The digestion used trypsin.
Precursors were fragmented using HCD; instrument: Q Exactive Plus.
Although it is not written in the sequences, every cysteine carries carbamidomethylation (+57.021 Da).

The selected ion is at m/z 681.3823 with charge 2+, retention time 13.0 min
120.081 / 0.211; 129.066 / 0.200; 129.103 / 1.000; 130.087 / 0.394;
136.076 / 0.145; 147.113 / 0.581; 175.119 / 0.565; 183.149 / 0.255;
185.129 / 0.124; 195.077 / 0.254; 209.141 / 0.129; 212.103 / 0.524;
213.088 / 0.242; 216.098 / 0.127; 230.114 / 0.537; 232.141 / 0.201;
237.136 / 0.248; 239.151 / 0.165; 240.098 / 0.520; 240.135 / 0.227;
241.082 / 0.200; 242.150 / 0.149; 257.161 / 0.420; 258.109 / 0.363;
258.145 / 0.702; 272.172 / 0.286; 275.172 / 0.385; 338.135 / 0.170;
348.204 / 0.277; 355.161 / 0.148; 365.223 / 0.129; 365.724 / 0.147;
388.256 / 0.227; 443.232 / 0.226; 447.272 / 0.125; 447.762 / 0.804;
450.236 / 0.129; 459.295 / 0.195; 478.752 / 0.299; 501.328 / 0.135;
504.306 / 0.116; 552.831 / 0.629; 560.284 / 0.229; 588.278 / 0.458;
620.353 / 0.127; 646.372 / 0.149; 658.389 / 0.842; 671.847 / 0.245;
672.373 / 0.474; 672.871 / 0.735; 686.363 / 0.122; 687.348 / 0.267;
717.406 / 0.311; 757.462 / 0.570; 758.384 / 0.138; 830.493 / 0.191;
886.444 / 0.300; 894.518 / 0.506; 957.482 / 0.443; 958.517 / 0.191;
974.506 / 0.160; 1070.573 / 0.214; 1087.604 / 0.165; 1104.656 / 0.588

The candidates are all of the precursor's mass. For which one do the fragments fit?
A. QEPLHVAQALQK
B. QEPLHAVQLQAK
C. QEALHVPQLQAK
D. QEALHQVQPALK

Answer: A, QEPLHVAQALQK.

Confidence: 99%
Peak labels: y1-H2O at 129.103; y6 at 658.389; y8++ at 447.762; precursor-NH3++ at 672.871; y2-NH3 at 258.145; y10++ at 552.831; y10 at 1104.656; y1 at 147.113; y7 at 757.462; a2 at 230.114; b2-H2O at 240.098; y8 at 894.518; precursor-H2O++ at 672.373; b5-NH3 at 588.278; b9-NH3 at 957.482; y2-H2O at 257.161; y1-NH3 at 130.087; y2 at 275.172; b2 at 258.109; b8-NH3 at 886.444; b9-H2O++ at 478.752; internal-PLH at 348.204; b6-NH3 at 687.348; internal-HV at 237.136; y3 at 388.256; b8-H2O++ at 443.232; b10-NH3 at 1070.573; b2-NH3 at 241.082; y4 at 459.295; b3-NH3 at 338.135; b9 at 974.506; internal-PLHVAQ at 646.372; internal-LQ at 242.150; b3 at 355.161; b7-NH3 at 758.384; b4-H2O at 450.236; internal-HV-CO at 209.141; internal-PLHV at 447.272; internal-AL at 185.129; b6-H2O at 686.363; y9++ at 504.306